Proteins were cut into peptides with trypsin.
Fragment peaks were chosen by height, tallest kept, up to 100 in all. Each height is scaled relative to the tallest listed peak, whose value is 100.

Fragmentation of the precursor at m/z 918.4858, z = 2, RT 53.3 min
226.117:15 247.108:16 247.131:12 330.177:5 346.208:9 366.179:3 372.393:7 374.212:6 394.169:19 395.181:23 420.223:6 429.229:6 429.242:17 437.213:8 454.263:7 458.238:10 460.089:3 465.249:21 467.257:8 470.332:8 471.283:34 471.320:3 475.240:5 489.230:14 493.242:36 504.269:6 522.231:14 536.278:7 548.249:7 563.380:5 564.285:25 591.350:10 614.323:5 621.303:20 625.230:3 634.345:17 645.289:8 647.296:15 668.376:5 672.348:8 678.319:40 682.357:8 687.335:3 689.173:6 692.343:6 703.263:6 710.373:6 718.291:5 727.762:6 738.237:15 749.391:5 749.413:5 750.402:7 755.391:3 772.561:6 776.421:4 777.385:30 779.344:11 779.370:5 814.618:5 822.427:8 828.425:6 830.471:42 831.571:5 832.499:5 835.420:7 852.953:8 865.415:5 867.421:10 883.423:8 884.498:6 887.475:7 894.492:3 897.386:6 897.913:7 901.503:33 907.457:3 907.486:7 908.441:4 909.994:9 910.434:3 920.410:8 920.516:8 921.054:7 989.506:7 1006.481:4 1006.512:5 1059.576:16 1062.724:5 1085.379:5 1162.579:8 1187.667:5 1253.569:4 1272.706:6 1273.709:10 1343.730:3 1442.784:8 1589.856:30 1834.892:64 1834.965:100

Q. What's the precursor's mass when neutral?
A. The m/z less the proton mass (1.00728), all multiplied by 2, is 1834.957 Da.

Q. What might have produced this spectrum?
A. M(+15.99)VFVAGGVGTAPVYPQVK
Probability: 99%

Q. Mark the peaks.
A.
  471.283 y4
  634.345 y5
  830.471 y7
  901.503 y8
  1059.576 y10
  1272.706 y13
  1343.730 y14
  1442.784 y15
  1589.856 y16
  247.108 b2
  394.169 b3
  493.242 b4
  564.285 b5
  621.303 b6
  678.319 b7
  777.385 b8
  1006.512 b11
  454.263 y4-NH3
  884.498 y8-NH3
  330.177 b3-CH4SO
  475.240 b4-H2O
  614.323 b7-CH4SO
  366.179 a3
  465.249 a4
  749.391 a8
  909.994 parent-NH3²⁺
  346.208 internal VFV

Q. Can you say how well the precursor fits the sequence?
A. m/z calculated: 918.4898. Resulting error: -4.4 ppm.

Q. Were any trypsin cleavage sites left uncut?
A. Missed sites: 0.

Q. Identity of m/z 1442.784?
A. The peak at m/z 1442.784 is assigned to y15, which represents the last 15 residues (VAGGVGTAPVYPQVK), charge 1+.

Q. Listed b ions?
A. b2, b3, b4, b5, b6, b7, b8 and b11.